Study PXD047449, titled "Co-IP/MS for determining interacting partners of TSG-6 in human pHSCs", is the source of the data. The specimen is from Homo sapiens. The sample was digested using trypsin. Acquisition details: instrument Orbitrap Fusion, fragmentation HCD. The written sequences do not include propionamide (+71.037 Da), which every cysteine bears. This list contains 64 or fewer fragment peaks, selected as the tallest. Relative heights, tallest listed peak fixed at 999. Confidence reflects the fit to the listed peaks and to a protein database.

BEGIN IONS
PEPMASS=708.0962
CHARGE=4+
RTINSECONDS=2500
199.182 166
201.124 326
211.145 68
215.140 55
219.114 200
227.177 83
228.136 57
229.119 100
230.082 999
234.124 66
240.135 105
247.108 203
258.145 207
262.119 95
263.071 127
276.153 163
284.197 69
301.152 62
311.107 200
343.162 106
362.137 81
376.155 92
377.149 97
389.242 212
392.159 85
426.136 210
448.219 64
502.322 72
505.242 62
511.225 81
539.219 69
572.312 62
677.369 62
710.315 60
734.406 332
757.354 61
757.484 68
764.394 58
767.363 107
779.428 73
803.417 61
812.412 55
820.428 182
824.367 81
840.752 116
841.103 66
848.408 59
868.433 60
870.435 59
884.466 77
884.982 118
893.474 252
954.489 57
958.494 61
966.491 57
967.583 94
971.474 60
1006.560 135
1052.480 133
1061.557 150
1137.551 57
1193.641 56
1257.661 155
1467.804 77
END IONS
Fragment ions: 276.153: y2 +EK, 389.242: y3 +L, 502.322: y4 +L, 779.428: y6 +NY, 893.474: y7 +N, 1006.560: y8 +I, 572.312: y9^2+ +H, 1257.661: y11 +GG, 1467.804: y13 +PI, 734.406: y13^2+, 820.428: y15^2+ +GD, 884.466: y16^2+ +K, 764.394: y20^3+, 311.107: b2 +YM[+15.9949], 426.136: b3 +D, 539.219: b4 +I, 258.145: y2-H2O, 677.369: y12-NH3^2+, 1137.551: y20-NH3^2+, 247.108: b2-CH4SO, 362.137: b3-CH4SO, 511.225: a4, 228.136: internal IGG, 301.152: internal KGD, 343.162: internal DIN, 376.155: internal M[+15.9949]DI, 377.149: internal NFD, 392.159: internal NNY, 448.219: internal DFKG, 505.242: internal INNY
Ranking:
1. YM[+15.9949]DINFDFKGDPIGGHINNYLLEK [0.99]
PTMs: oxidation on M2
Chemical formula: C129H189N31O39S
Theoretical neutral mass: 2828.3480 Da
Precursor error: +2.7 ppm
Intensity explained: 47%
Organism: Homo sapiens
Order not fixed by the main ion series: Y1-M2, N5-F8, G10-D11, P12-I13, N19-Y20, E23-K24